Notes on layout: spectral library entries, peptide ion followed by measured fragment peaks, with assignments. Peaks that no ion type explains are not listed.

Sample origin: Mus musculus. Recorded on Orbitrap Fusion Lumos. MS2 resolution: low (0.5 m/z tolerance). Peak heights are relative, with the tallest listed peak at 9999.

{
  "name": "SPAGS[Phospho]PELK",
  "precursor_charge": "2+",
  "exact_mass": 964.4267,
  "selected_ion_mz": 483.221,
  "m_z": [129.03,147.06,157.06,185.13,260.14,295.20,327.14,382.16,389.26,434.51,486.31,487.25,612.33,613.33,683.39,684.49,781.49],
  "intensity": [9820,9999,9462,7828,7046,3424,2177,2473,2134,3208,7248,2369,5128,2192,7447,2227,3095],
  "ann": ["y1-H2O+","y1+","a2+","b2+","y2+","b4-H2O+","y5++","b5-H3PO4+","y3+","precursor-H3PO4++","y4+","y4+ isotope","y6-H3PO4+","y6-H3PO4+ isotope","y7-H3PO4+","y7-H3PO4+ isotope","y7+"]
}
Confidence: firm

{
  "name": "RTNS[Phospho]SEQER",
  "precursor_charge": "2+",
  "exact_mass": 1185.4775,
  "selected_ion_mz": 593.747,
  "m_z": [158.06,175.13,221.11,280.96,355.01,372.21,432.17,441.20,544.98,648.22,657.21,785.35,831.37,914.54,932.40],
  "intensity": [406,865,2352,1339,6137,223,455,369,9999,364,469,268,282,494,252],
  "ann": ["y1-NH3+","y1+","b4-H3PO4++","y4++","b3-NH3+","b3+","y3+","b4-H3PO4+","precursor-H3PO4++","y5+","b6-H3PO4+","b7-H3PO4+","y7-H3PO4+","b8-H3PO4+","y8-H3PO4+"]
}
Confidence: good